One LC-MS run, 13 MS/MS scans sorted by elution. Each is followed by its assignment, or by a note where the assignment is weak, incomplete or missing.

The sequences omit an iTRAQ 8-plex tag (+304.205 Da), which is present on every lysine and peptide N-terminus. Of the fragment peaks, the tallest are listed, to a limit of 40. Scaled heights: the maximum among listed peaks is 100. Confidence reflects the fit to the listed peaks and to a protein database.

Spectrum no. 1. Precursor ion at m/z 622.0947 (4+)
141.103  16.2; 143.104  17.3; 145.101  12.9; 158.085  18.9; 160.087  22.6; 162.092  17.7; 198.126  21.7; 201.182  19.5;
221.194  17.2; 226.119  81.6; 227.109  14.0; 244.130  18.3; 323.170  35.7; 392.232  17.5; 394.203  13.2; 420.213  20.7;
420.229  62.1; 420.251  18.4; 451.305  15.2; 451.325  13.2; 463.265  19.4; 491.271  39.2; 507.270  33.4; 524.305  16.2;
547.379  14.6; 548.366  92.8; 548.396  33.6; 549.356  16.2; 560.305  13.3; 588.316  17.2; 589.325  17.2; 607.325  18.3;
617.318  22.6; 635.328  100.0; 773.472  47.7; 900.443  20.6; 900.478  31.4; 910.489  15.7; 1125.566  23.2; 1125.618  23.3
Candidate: DSQPPAPQPPPQPAPQPK (90%)
Modifications: only the fixed ones; Mass error: -3.6 ppm; Intensity explained: 40%
Matched peaks:
635.33 b3
548.37 y2
773.47 y4
323.17 int. QPP
507.27 b2
900.48 b6
1125.57 b8
617.32 b3-H2O
607.33 a3
588.32 int. PPAPQP
451.33 y1

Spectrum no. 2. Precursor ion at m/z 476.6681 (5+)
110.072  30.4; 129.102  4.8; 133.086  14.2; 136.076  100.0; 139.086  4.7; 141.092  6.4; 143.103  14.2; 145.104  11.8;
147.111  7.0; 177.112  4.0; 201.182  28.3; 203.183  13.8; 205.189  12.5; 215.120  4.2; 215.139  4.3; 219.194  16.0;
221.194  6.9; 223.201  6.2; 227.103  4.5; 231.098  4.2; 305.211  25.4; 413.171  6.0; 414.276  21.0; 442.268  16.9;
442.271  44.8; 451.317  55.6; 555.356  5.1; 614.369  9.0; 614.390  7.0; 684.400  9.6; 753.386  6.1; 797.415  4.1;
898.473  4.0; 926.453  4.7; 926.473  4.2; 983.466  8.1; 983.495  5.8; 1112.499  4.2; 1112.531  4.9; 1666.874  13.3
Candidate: HLETEALRPEEGVYK (90%)
Modifications: only the fixed ones; Mass error: -0.6 ppm; Intensity explained: 57%
Matched peaks:
136.08 Y immonium
451.32 y1
442.27 b1
110.07 H immonium
305.21 intact tag
414.28 a1
1666.87 b12
684.40 b3
413.17 int. PEEG
555.36 b2
227.10 int. PE
231.10 int. ET

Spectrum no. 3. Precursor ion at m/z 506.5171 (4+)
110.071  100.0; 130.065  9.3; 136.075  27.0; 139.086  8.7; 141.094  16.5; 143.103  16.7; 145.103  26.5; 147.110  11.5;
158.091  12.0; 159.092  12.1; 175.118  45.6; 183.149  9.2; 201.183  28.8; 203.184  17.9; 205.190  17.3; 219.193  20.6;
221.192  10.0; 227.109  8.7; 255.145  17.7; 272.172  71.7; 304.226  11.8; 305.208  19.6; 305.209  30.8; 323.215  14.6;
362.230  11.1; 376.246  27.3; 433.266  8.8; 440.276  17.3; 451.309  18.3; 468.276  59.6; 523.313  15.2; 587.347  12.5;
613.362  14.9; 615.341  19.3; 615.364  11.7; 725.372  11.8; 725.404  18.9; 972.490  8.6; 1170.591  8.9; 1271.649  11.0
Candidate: YFHTAMSRPGLGEPR (99%)
Modifications: only the fixed ones; Mass error: -0.9 ppm; Intensity explained: 54%
Matched peaks:
110.07 H immonium
272.17 y2
468.28 b1
175.12 y1
305.21 intact tag
136.08 Y immonium
615.34 b2
725.40 y7
255.15 y2-NH3
440.28 a1
587.35 a2
158.09 y1-NH3
1271.65 y12
1170.59 y11

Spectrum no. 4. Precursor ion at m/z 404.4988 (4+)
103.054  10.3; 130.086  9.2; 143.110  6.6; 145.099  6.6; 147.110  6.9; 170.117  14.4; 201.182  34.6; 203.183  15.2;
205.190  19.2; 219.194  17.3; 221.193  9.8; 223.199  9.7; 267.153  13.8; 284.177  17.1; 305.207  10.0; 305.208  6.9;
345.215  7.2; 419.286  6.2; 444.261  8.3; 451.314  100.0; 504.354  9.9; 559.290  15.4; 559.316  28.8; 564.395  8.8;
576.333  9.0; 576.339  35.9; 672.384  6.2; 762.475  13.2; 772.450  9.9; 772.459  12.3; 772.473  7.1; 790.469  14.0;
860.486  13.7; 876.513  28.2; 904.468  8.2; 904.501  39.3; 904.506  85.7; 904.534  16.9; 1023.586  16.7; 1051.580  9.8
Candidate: RDLTNFLK (99%)
Modifications: only the fixed ones; Mass error: -3.3 ppm; Intensity explained: 50%
Matched peaks:
451.31 y1
904.51 b5
576.34 b2
559.32 b2-NH3
876.51 a5
1023.59 a6
790.47 b4
762.48 a4
772.46 b4-H2O
1051.58 b6
564.40 y2
345.22 b3²⁺

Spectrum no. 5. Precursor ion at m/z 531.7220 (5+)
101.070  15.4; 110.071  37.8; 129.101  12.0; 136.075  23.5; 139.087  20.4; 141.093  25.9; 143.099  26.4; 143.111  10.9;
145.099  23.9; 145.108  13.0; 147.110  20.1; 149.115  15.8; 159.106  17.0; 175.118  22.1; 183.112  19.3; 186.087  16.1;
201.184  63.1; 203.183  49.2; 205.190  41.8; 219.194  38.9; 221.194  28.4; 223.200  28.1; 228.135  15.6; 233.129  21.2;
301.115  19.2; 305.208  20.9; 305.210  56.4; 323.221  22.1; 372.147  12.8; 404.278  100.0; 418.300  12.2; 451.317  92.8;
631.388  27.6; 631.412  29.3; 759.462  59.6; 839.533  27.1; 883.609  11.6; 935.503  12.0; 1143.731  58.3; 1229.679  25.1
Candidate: VQVQVNGQAVALPYKK (90%)
Modifications: only the fixed ones; Mass error: -11.7 ppm; Intensity explained: 37%
Matched peaks:
404.28 b1
451.32 y1
759.46 b4
1143.73 y4
305.21 intact tag
631.41 b3
136.08 Y immonium
101.07 Q immonium
883.61 y2

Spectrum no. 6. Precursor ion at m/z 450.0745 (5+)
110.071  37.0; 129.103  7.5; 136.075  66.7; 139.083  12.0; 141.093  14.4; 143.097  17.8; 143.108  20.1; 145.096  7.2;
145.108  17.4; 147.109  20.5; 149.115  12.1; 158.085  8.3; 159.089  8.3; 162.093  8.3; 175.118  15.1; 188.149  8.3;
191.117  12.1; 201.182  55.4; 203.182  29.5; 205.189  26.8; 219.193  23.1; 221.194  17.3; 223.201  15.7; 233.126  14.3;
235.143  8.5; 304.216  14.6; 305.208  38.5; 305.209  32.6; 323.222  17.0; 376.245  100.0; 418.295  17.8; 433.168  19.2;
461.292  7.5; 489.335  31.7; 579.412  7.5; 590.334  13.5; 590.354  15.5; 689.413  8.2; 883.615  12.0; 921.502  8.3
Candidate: ALPYGDISELKK (90%)
Modifications: only the fixed ones; Mass error: -3.9 ppm; Intensity explained: 29%
Matched peaks:
376.25 b1
136.08 Y immonium
489.34 b2
433.17 int. PYGD
883.62 y2
921.50 b6

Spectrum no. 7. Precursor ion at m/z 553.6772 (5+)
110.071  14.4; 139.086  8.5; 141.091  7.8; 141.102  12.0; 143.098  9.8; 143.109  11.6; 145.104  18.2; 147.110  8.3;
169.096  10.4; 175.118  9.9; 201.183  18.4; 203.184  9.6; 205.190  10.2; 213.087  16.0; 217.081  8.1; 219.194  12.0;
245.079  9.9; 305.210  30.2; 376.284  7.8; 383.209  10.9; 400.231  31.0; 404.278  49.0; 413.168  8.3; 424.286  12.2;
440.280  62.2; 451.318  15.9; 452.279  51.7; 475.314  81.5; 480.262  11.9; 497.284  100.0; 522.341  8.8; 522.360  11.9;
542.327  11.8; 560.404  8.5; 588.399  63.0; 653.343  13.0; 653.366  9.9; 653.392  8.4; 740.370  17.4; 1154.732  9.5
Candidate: FPAEDEFPDLSGHNNHMAK (60%)
Matched peaks:
452.28 b1
305.21 intact tag
451.32 y1
110.07 H immonium
424.29 a1
522.36 y2
653.39 y3

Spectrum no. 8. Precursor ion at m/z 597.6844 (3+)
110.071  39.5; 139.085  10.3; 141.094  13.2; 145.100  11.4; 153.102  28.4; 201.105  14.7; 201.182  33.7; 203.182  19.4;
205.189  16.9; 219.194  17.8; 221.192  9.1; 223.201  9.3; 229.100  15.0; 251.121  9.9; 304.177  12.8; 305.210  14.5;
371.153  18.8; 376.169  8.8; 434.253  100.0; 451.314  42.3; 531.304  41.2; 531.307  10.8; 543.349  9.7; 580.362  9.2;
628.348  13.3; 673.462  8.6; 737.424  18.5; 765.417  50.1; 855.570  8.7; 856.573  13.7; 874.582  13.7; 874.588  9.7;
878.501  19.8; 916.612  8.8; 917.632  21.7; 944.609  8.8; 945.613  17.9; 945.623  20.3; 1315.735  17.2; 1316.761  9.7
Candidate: EPPHLMAIFK (99%)
Modifications: only the fixed ones; Mass error: -3.4 ppm; Intensity explained: 40%
Matched peaks:
434.25 b1
765.42 b4
451.31 y1
110.07 H immonium
878.50 b5
737.42 a4
305.21 intact tag
628.35 b3
531.31 b2

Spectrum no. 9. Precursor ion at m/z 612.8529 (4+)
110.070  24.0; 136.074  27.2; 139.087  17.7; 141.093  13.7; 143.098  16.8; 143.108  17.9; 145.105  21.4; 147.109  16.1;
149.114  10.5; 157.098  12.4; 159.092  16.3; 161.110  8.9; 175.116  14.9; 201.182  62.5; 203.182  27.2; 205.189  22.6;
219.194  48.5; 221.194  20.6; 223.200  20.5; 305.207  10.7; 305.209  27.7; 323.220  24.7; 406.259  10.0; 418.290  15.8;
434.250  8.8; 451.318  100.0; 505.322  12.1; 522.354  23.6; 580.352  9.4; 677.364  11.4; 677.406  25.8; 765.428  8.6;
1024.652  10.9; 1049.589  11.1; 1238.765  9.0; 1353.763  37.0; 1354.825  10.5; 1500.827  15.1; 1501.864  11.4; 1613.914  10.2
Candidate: LDKEGWFSVTPEK (75%)
Matched peaks:
451.32 y1
677.41 y3
159.09 W immonium
418.29 b1
505.32 a2
580.35 y2

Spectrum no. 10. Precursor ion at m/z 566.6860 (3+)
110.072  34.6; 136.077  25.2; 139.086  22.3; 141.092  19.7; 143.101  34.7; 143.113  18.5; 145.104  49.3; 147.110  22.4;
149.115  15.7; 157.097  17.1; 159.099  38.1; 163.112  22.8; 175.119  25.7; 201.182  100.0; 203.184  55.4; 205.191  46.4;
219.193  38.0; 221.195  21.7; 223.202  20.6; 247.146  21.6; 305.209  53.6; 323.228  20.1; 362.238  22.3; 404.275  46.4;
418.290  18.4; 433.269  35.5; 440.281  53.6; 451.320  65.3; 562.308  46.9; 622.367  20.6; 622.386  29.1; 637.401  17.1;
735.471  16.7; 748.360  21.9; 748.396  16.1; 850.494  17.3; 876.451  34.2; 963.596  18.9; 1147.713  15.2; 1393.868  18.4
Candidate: VFAILENKR (90%)
Modifications: only the fixed ones; Mass error: -5.2 ppm; Intensity explained: 9%
Matched peaks:
622.39 b3
175.12 y1
963.60 y5
735.47 b4
1147.71 y7

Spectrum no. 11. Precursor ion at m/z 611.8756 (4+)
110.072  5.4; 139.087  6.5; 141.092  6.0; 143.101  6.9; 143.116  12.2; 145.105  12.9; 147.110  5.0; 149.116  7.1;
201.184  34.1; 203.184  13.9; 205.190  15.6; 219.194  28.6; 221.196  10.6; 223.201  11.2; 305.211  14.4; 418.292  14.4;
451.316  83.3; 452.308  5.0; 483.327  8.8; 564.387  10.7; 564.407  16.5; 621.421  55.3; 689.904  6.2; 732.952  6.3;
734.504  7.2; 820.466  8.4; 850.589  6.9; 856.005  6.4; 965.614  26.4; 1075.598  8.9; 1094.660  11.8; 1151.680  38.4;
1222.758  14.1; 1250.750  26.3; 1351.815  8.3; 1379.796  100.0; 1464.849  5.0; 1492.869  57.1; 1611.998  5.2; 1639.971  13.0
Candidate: LKDEGVELFAIGIK (99%)
Modifications: only the fixed ones; Mass error: -3.5 ppm; Intensity explained: 68%
Matched peaks:
1379.80 b7
451.32 y1
1492.87 b8
621.42 y3
1151.68 b5
965.61 b3
1250.75 b6
564.41 y2
305.21 intact tag
418.29 b1
1222.76 a6
1639.97 b9
1094.66 b4
820.47 b9²⁺
734.50 y4
850.59 b2
856.01 b10²⁺

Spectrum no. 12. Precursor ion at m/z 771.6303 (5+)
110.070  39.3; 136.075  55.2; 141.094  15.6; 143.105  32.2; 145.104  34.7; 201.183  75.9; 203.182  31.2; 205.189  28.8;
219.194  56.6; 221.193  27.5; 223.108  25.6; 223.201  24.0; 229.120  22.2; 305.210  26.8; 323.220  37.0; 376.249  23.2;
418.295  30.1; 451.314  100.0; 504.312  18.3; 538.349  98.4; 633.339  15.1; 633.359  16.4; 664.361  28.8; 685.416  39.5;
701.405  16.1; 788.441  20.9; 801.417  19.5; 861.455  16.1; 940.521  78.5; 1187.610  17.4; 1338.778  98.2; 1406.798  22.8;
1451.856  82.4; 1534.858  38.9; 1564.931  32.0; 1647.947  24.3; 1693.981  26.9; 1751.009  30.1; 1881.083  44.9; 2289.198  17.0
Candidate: IKEETEIIEGEVVEIQIDRPATGTGSK (90%)
Modifications: only the fixed ones; Mass error: -7.8 ppm; Intensity explained: 48%
Matched peaks:
451.31 y1
538.35 y2
1338.78 b6
1451.86 b7
940.52 b11²⁺
1534.86 y12
1564.93 b8
418.30 b1
1751.01 b10
1693.98 b9
305.21 intact tag
1647.95 y13
1406.80 y11
229.12 int. EV

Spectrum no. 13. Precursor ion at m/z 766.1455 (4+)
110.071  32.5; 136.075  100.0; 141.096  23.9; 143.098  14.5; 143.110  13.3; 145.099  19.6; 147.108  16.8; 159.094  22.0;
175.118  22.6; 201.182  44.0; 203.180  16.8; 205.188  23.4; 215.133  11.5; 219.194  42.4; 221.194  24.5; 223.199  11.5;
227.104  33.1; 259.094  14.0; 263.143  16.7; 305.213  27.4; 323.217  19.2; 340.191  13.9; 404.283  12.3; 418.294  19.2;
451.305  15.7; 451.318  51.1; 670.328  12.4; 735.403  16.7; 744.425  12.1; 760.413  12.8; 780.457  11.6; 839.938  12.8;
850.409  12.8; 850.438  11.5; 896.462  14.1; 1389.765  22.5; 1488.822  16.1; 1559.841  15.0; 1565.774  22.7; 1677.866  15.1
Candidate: LELVHHGPMAVAFEVYNDFLHYR (90%)
Modifications: only the fixed ones; Mass error: -1.9 ppm; Intensity explained: 33%
Matched peaks:
136.08 Y immonium
110.07 H immonium
305.21 intact tag
175.12 y1
1389.77 b10
418.29 b1
735.40 y5
1488.82 b11
1559.84 b12
850.41 y6

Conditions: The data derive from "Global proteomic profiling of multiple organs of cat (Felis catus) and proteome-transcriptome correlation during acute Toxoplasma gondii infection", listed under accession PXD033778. The specimen is from Felis catus. Recorded for this sample: time: 7 days post-infection. The digestion used trypsin. Analysis was carried out on TripleTOF 5600.